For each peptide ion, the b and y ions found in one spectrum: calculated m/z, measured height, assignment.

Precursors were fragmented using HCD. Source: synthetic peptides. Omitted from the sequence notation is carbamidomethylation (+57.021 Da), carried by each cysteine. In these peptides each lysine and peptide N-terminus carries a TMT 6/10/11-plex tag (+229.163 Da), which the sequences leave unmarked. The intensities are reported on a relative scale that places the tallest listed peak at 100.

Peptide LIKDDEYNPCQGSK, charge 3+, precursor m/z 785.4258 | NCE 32
* "1449.799","28" [b8]
* "1426.647","5" [y10]
* "1335.756","8" [b7]
* "1311.620","11" [y9]
* "1182.578","8" [y8]
* "1172.693","8" [b6]
* "1043.650","9" [b5]
* "1019.514","8" [y7]
* "1006.512","9" [y13 2+]
* "949.970","4" [y12 2+]
* "946.485","3" [b12 2+]
* "928.623","3" [b4]
* "917.974","6" [b11 2+]
* "905.471","69" [y6]
* "853.945","11" [b10 2+]
* "808.418","22" [y5]
* "773.930","5" [b9 2+]
* "725.403","100" [b8 2+]
* "668.382","29" [b7 2+]
* "648.388","34" [y4]
* "586.850","32" [b6 2+]
* "522.329","77" [b5 2+]
* "520.329","50" [y3]
* "510.261","5" [y7 2+]
* "464.815","29" [b4 2+]
* "463.308","13" [y2]
* "456.338","6" [b2]
* "453.239","37" [y6 2+]
* "407.302","4" [b3 2+]
* "404.713","7" [y5 2+]
* "376.276","17" [y1]
* "343.254","12" [b1]

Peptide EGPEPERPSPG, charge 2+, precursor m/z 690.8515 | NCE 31
* "1024.526","9" [b7]
* "1022.490","58" [y10]
* "965.469","25" [y9]
* "868.425","21" [b6]
* "739.373","76" [y7]
* "653.335","13" [b10 2+]
* "642.321","96" [y6]
* "604.809","41" [b9 2+]
* "513.287","29" [b3]
* "512.767","100" [b7 2+]
* "416.234","21" [b2]
* "359.213","60" [b1]
* "357.177","11" [y4]
* "173.092","42" [y2]

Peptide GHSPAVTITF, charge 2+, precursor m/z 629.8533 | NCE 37
* "992.573","2" [b8]
* "879.489","14" [b7]
* "835.456","7" [y8]
* "778.441","22" [b6]
* "679.372","38" [b5]
* "651.371","11" [y6]
* "608.335","2" [b4]
* "511.283","58" [b3]
* "496.790","2" [b8 2+]
* "481.266","9" [y4]
* "440.248","14" [b7 2+]
* "424.251","22" [b2]
* "389.724","26" [b6 2+]
* "340.190","100" [b5 2+]
* "287.192","3" [b1]
* "267.134","22" [y2]
* "166.086","12" [y1]

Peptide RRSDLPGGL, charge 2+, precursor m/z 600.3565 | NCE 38
* "857.515","2" [b5]
* "814.442","2" [y8]
* "744.431","12" [b4]
* "629.404","1" [b3]
* "542.372","3" [b2]
* "534.809","8" [b8 2+]
* "506.298","4" [b7 2+]
* "477.788","3" [b6 2+]
* "456.282","22" [y5]
* "429.261","13" [b5 2+]
* "386.271","3" [b1]
* "372.719","100" [b4 2+]
* "343.198","36" [y4]
* "246.145","2" [y3]
* "189.123","2" [y2]
* "132.102","2" [y1]

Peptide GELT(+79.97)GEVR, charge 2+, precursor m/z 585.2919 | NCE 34
* "896.396","3" [b6]
* "529.318","7" [b3]
* "460.251","20" [y4]
* "416.234","12" [b2]
* "287.192","3" [b1]
* "274.187","100" [y2]
* "175.119","31" [y1]

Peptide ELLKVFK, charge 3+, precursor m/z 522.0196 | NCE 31
* "1041.707","2" [b5]
* "979.670","2" [y4]
* "942.639","2" [b4]
* "622.413","30" [y3]
* "603.423","73" [y6 2+]
* "594.891","19" [b6 2+]
* "585.381","15" [b3]
* "546.881","42" [y5 2+]
* "523.344","40" [y2]
* "521.357","100" [b5 2+]
* "490.339","35" [y4 2+]
* "471.823","55" [b4 2+]
* "376.276","21" [y1]
* "359.213","41" [b1]

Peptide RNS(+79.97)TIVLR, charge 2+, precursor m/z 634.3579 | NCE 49
* "601.403","6" [y5]
* "500.314","3" [b2]
* "387.271","5" [y3]
* "386.271","12" [b1]
* "288.203","10" [y2]
* "175.119","100" [y1]

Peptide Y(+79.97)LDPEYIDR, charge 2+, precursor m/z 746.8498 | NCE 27
* "1318.581","7" [b8]
* "1203.554","2" [b7]
* "1090.470","3" [b6]
* "1020.500","1" [y8]
* "927.406","7" [b5]
* "792.389","88" [y6]
* "701.311","100" [b3]
* "586.284","1" [b2]
* "566.293","8" [y4]
* "473.200","2" [b1]
* "403.230","2" [y3]
* "290.146","3" [y2]
* "175.119","18" [y1]

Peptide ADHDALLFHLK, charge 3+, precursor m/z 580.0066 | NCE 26
* "556.801","5" [b8 2+]
* "535.850","7" [y7 2+]
* "500.331","2" [y6 2+]
* "489.360","56" [y2]
* "483.266","19" [b7 2+]
* "443.789","7" [y5 2+]
* "426.724","70" [b6 2+]
* "416.234","7" [b2]
* "387.247","19" [y4 2+]
* "376.276","42" [y1]
* "370.182","100" [b5 2+]
* "334.664","35" [b4 2+]
* "313.713","44" [y3 2+]

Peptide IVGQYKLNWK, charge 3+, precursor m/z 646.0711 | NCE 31
* "1437.862","4" [y7]
* "797.479","100" [y9 2+]
* "789.482","26" [y4]
* "780.969","15" [b9 2+]
* "747.945","60" [y8 2+]
* "719.435","9" [y7 2+]
* "687.929","38" [b8 2+]
* "676.398","28" [y3]
* "655.405","15" [y6 2+]
* "630.908","36" [b7 2+]
* "627.403","17" [b4]
* "574.366","53" [b6 2+]
* "573.874","19" [y5 2+]
* "562.355","28" [y2]
* "499.344","9" [b3]
* "442.323","30" [b2]
* "376.276","32" [y1]
* "343.254","66" [b1]

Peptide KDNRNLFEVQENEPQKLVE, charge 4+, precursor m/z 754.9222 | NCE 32
* "1314.710","2" [y9]
* "1185.668","5" [y8]
* "1071.625","6" [y7]
* "1038.050","45" [b13 2+]
* "973.528","40" [b12 2+]
* "966.020","3" [y14 2+]
* "942.582","96" [y6]
* "924.187","6" [b17 3+]
* "916.507","47" [b11 2+]
* "886.492","16" [b16 3+]
* "851.986","55" [b10 2+]
* "845.529","10" [y5]
* "787.956","45" [b9 2+]
* "767.406","2" [b15 3+]
* "738.422","73" [b8 2+]
* "724.720","5" [b14 3+]
* "717.471","25" [y4]
* "702.455","21" [b2]
* "692.369","100" [b13 3+]
* "673.901","10" [b7 2+]
* "649.355","97" [b12 3+]
* "611.340","93" [b11 3+]
* "600.367","6" [b6 2+]
* "587.428","2" [b1]
* "568.326","81" [b10 3+]
* "543.825","4" [b5 2+]
* "525.640","26" [b9 3+]
* "492.617","29" [b8 3+]
* "486.803","3" [b4 2+]
* "471.795","50" [y6 2+]
* "449.603","3" [b7 3+]
* "400.580","1" [b6 3+]
* "360.213","2" [y3]
* "351.731","23" [b2 2+]
* "294.218","1" [b1 2+]
* "247.129","10" [y2]
* "148.060","9" [y1]

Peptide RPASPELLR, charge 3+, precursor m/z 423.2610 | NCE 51
* "882.504","4" [y8]
* "867.489","5" [b6]
* "785.452","4" [y7]
* "714.414","4" [y6]
* "641.393","3" [b4]
* "627.382","11" [y5]
* "554.361","3" [b3]
* "530.330","19" [y4]
* "483.324","4" [b2]
* "434.248","10" [b6 2+]
* "401.287","21" [y3]
* "386.271","13" [b1]
* "369.727","5" [b5 2+]
* "321.200","20" [b4 2+]
* "288.203","12" [y2]
* "277.684","7" [b3 2+]
* "242.166","3" [b2 2+]
* "193.639","8" [b1 2+]
* "175.119","100" [y1]

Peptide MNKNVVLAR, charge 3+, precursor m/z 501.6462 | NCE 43
* "1144.691","2" [b6]
* "946.554","1" [b4]
* "671.420","7" [y6]
* "629.391","10" [b7 2+]
* "572.849","41" [b6 2+]
* "571.864","13" [y8 2+]
* "557.377","7" [y5]
* "523.315","73" [b5 2+]
* "514.843","4" [y7 2+]
* "475.254","7" [b2]
* "473.781","87" [b4 2+]
* "458.309","11" [y4]
* "416.759","22" [b3 2+]
* "361.211","14" [b1]
* "359.240","10" [y3]
* "246.156","10" [y2]
* "175.119","100" [y1]

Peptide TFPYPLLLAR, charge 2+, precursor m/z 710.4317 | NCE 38
* "1245.745","7" [b9]
* "1174.707","7" [b8]
* "1089.646","38" [y9]
* "1061.623","17" [b7]
* "948.539","34" [b6]
* "942.577","93" [y8]
* "845.524","8" [y7]
* "835.455","2" [b5]
* "738.402","74" [b4]
* "682.461","32" [y6]
* "585.408","2" [y5]
* "575.339","4" [b3]
* "478.286","82" [b2]
* "472.324","7" [y4]
* "471.792","2" [y8 2+]
* "359.240","8" [y3]
* "341.734","3" [y6 2+]
* "331.218","100" [b1]
* "246.156","10" [y2]
* "175.119","77" [y1]